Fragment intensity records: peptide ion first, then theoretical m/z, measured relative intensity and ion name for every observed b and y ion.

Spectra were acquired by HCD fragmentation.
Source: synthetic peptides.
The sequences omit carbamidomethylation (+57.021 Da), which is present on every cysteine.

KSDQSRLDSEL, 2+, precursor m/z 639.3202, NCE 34
productMz=132.102 abundance=163 ion=y1, productMz=216.134 abundance=122 ion=b2, productMz=331.161 abundance=204 ion=b3, productMz=348.177 abundance=41 ion=y3, productMz=351.680 abundance=20 ion=b6^2, productMz=465.736 abundance=367 ion=b8^2,
productMz=509.252 abundance=102 ion=b9^2, productMz=573.773 abundance=489 ion=b10^2, productMz=702.353 abundance=61 ion=b6, productMz=732.389 abundance=61 ion=y6, productMz=815.437 abundance=20 ion=b7, productMz=819.421 abundance=204 ion=y7,
productMz=930.464 abundance=204 ion=b8, productMz=947.479 abundance=367 ion=y8, productMz=1017.496 abundance=41 ion=b9, productMz=1062.506 abundance=408 ion=y9, productMz=1146.539 abundance=82 ion=b10, productMz=1149.538 abundance=999 ion=y10

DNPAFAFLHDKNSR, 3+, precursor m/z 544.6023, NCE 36
productMz=175.119 abundance=170 ion=y1, productMz=230.077 abundance=380 ion=b2, productMz=327.130 abundance=90 ion=b3, productMz=376.194 abundance=140 ion=y3, productMz=378.691 abundance=490 ion=y6^2, productMz=435.233 abundance=250 ion=y7^2,
productMz=504.289 abundance=609 ion=y4, productMz=508.767 abundance=460 ion=y8^2, productMz=544.286 abundance=529 ion=y9^2, productMz=617.820 abundance=999 ion=y10^2, productMz=619.316 abundance=719 ion=y5, productMz=653.339 abundance=809 ion=y11^2,
productMz=701.865 abundance=360 ion=y12^2, productMz=756.375 abundance=979 ion=y6, productMz=869.459 abundance=450 ion=y7, productMz=1016.527 abundance=330 ion=y8, productMz=1087.564 abundance=210 ion=y9, productMz=1234.633 abundance=70 ion=y10

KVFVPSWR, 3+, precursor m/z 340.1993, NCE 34
productMz=175.119 abundance=629 ion=y1, productMz=228.171 abundance=90 ion=b2, productMz=273.145 abundance=270 ion=y4^2, productMz=361.198 abundance=330 ion=y2, productMz=375.239 abundance=440 ion=b3, productMz=448.230 abundance=999 ion=y3,
productMz=474.307 abundance=170 ion=b4, productMz=545.283 abundance=749 ion=y4

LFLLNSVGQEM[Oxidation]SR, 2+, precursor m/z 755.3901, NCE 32
productMz=175.119 abundance=30 ion=y1, productMz=261.160 abundance=999 ion=b2, productMz=374.244 abundance=390 ion=b3, productMz=409.186 abundance=40 ion=y3, productMz=411.692 abundance=10 ion=y7^2, productMz=487.328 abundance=30 ion=b4,
productMz=512.230 abundance=10 ion=y9^2, productMz=538.229 abundance=80 ion=y4, productMz=601.371 abundance=10 ion=b5, productMz=666.288 abundance=50 ion=y5, productMz=723.309 abundance=549 ion=y6, productMz=822.377 abundance=200 ion=y7,
productMz=909.409 abundance=260 ion=y8, productMz=1023.452 abundance=490 ion=y9, productMz=1136.536 abundance=250 ion=y10, productMz=1249.620 abundance=120 ion=y11

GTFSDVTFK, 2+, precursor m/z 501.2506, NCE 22
productMz=147.113 abundance=40 ion=y1, productMz=159.076 abundance=410 ion=b2, productMz=294.181 abundance=70 ion=y2, productMz=306.145 abundance=30 ion=b3, productMz=393.177 abundance=50 ion=b4, productMz=395.229 abundance=90 ion=y3,
productMz=422.216 abundance=949 ion=y7^2, productMz=472.740 abundance=80 ion=y8^2, productMz=494.297 abundance=70 ion=y4, productMz=607.272 abundance=20 ion=b6, productMz=609.324 abundance=250 ion=y5, productMz=696.356 abundance=739 ion=y6,
productMz=708.320 abundance=10 ion=b7, productMz=843.425 abundance=999 ion=y7

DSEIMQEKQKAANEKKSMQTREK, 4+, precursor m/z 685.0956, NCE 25
productMz=332.109 abundance=333 ion=b3, productMz=721.383 abundance=166 ion=y18^3, productMz=765.063 abundance=999 ion=y19^3, productMz=802.758 abundance=500 ion=y20^3, productMz=845.772 abundance=333 ion=y21^3

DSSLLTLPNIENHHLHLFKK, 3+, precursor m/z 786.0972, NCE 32
productMz=147.113 abundance=40 ion=y1, productMz=203.066 abundance=20 ion=b2, productMz=275.208 abundance=80 ion=y2, productMz=290.098 abundance=120 ion=b3, productMz=403.182 abundance=100 ion=b4, productMz=422.276 abundance=90 ion=y3,
productMz=535.360 abundance=80 ion=y4, productMz=617.314 abundance=20 ion=b6, productMz=672.419 abundance=60 ion=y5, productMz=765.420 abundance=70 ion=y12^2, productMz=813.947 abundance=999 ion=y13^2, productMz=870.489 abundance=210 ion=y14^2,
productMz=921.013 abundance=420 ion=y15^2, productMz=922.562 abundance=40 ion=y7, productMz=977.555 abundance=290 ion=y16^2, productMz=1034.097 abundance=40 ion=y17^2, productMz=1059.621 abundance=20 ion=y8, productMz=1173.664 abundance=30 ion=y9,
productMz=1302.707 abundance=40 ion=y10, productMz=1626.886 abundance=30 ion=y13

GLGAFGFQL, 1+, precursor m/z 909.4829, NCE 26
productMz=171.113 abundance=20 ion=b2, productMz=228.134 abundance=100 ion=b3, productMz=260.160 abundance=659 ion=y2, productMz=299.171 abundance=390 ion=b4, productMz=407.229 abundance=320 ion=y3, productMz=446.240 abundance=669 ion=b5,
productMz=464.250 abundance=320 ion=y4, productMz=503.261 abundance=609 ion=b6, productMz=611.319 abundance=999 ion=y5, productMz=650.330 abundance=989 ion=b7, productMz=682.356 abundance=180 ion=y6, productMz=739.377 abundance=430 ion=y7,
productMz=778.388 abundance=919 ion=b8, productMz=852.461 abundance=30 ion=y8

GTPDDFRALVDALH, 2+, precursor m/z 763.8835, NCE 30
productMz=156.077 abundance=999 ion=y1, productMz=159.076 abundance=30 ion=b2, productMz=269.161 abundance=110 ion=y2, productMz=340.198 abundance=90 ion=y3, productMz=455.225 abundance=50 ion=y4, productMz=521.296 abundance=90 ion=y9^2,
productMz=536.775 abundance=10 ion=b10^2, productMz=554.293 abundance=20 ion=y5, productMz=578.809 abundance=40 ion=y10^2, productMz=594.288 abundance=20 ion=b11^2, productMz=629.807 abundance=20 ion=b12^2, productMz=684.849 abundance=200 ion=y12^2,
productMz=738.414 abundance=10 ion=y7, productMz=789.353 abundance=20 ion=b7, productMz=860.390 abundance=10 ion=b8, productMz=973.474 abundance=30 ion=b9, productMz=1041.584 abundance=20 ion=y9, productMz=1072.542 abundance=40 ion=b10,
productMz=1187.569 abundance=120 ion=b11, productMz=1258.606 abundance=130 ion=b12, productMz=1271.638 abundance=10 ion=y11, productMz=1368.691 abundance=30 ion=y12, productMz=1371.690 abundance=250 ion=b13

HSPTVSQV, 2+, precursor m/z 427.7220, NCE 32
productMz=118.086 abundance=290 ion=y1, productMz=212.103 abundance=10 ion=b4^2, productMz=225.098 abundance=999 ion=b2, productMz=246.145 abundance=40 ion=y2, productMz=305.153 abundance=50 ion=b6^2, productMz=322.151 abundance=20 ion=b3,
productMz=333.177 abundance=20 ion=y3, productMz=423.199 abundance=689 ion=b4, productMz=522.267 abundance=380 ion=b5, productMz=609.299 abundance=110 ion=b6, productMz=737.358 abundance=60 ion=b7

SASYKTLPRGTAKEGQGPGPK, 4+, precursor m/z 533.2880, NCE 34
productMz=147.113 abundance=461 ion=y1, productMz=159.076 abundance=615 ion=b2, productMz=228.134 abundance=77 ion=y5^2, productMz=244.166 abundance=461 ion=y2, productMz=246.108 abundance=269 ion=b3, productMz=292.164 abundance=115 ion=y6^2,
productMz=301.187 abundance=115 ion=y3, productMz=398.240 abundance=269 ion=y4, productMz=428.234 abundance=38 ion=y13^3, productMz=449.243 abundance=77 ion=y9^2, productMz=455.261 abundance=538 ion=y5, productMz=497.604 abundance=154 ion=b14^3,
productMz=498.279 abundance=77 ion=y15^3, productMz=502.780 abundance=38 ion=b9^2, productMz=516.611 abundance=77 ion=b15^3, productMz=531.962 abundance=307 ion=y16^3, productMz=574.660 abundance=692 ion=y17^3, productMz=581.814 abundance=77 ion=b11^2,
productMz=583.320 abundance=77 ion=y6, productMz=617.333 abundance=307 ion=b12^2, productMz=629.015 abundance=307 ion=y18^3, productMz=640.341 abundance=577 ion=y7, productMz=658.025 abundance=807 ion=y19^3, productMz=681.380 abundance=230 ion=b13^2,
productMz=681.704 abundance=154 ion=y20^3, productMz=690.373 abundance=346 ion=y14^2, productMz=746.915 abundance=192 ion=y15^2, productMz=751.398 abundance=115 ion=b7, productMz=769.384 abundance=307 ion=y8, productMz=774.412 abundance=115 ion=b15^2,
productMz=797.439 abundance=999 ion=y16^2, productMz=861.487 abundance=192 ion=y17^2, productMz=866.952 abundance=77 ion=b17^2

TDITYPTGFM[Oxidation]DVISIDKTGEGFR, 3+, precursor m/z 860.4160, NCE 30
productMz=175.119 abundance=30 ion=y1, productMz=217.082 abundance=120 ion=b2, productMz=330.166 abundance=100 ion=b3, productMz=379.209 abundance=30 ion=y3, productMz=431.214 abundance=130 ion=b4, productMz=565.273 abundance=30 ion=y5,
productMz=594.277 abundance=40 ion=b5, productMz=666.321 abundance=40 ion=y6, productMz=792.390 abundance=20 ion=y14^2, productMz=794.416 abundance=70 ion=y7, productMz=894.435 abundance=90 ion=y16^2, productMz=909.442 abundance=80 ion=y8,
productMz=944.959 abundance=60 ion=y17^2, productMz=993.485 abundance=999 ion=y18^2, productMz=1022.527 abundance=30 ion=y9, productMz=1075.017 abundance=150 ion=y19^2, productMz=1109.559 abundance=160 ion=y10, productMz=1222.643 abundance=110 ion=y11,
productMz=1321.711 abundance=40 ion=y12, productMz=1436.738 abundance=30 ion=y13, productMz=1583.773 abundance=20 ion=y14

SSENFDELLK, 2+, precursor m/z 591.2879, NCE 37
productMz=147.113 abundance=999 ion=y1, productMz=175.071 abundance=759 ion=b2, productMz=260.197 abundance=999 ion=y2, productMz=304.114 abundance=80 ion=b3, productMz=373.281 abundance=559 ion=y3, productMz=382.713 abundance=27 ion=y6^2,
productMz=418.157 abundance=53 ion=b4, productMz=502.324 abundance=533 ion=y4, productMz=565.225 abundance=27 ion=b5, productMz=617.350 abundance=639 ion=y5, productMz=764.419 abundance=453 ion=y6, productMz=878.462 abundance=426 ion=y7,
productMz=1007.504 abundance=173 ion=y8, productMz=1094.536 abundance=27 ion=y9